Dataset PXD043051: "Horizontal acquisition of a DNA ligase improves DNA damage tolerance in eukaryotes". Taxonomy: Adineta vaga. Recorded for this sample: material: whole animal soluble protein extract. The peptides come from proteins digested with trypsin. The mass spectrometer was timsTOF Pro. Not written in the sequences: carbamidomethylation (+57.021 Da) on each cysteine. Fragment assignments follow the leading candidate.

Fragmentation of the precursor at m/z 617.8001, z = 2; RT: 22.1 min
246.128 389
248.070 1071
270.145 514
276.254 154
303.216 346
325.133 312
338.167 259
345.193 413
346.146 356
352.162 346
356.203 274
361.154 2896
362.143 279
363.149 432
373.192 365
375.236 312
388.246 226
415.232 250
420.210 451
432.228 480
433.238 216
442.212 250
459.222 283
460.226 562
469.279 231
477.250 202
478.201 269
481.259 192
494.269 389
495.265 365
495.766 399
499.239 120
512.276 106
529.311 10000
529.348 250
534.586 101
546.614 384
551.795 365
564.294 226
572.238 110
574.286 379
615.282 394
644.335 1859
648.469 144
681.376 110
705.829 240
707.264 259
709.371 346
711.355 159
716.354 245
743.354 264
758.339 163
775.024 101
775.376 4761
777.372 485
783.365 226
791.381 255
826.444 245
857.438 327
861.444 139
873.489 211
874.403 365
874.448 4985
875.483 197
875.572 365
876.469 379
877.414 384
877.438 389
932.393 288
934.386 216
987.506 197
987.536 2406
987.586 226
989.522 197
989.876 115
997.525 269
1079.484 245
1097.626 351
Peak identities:
y4: 529.311
y7: 874.448
y6: 775.376
b3: 361.154
y8: 987.536
y5: 644.335
b2: 248.070
b4: 460.226
a4: 432.228
y8²⁺: 494.269
y9²⁺: 574.286
internal CLV: 373.192
internal VMD: 346.146
y2: 303.216
b8: 932.393
y3-NH3: 415.232
b4-H2O: 442.212
y6-NH3: 758.339
y4-NH3: 512.276
Proposed peptide: SCLVMDPEKR
Confidence in the match: secure
Other contenders: -
PTMs: only the fixed ones; Chemical formula: C50H87N15O17S2; Explained intensity: 66%; Bonds covered: 7 of 9; Observed mass: 1233.586 Da; Residues the ladder does not order: P7-E8, K9-R10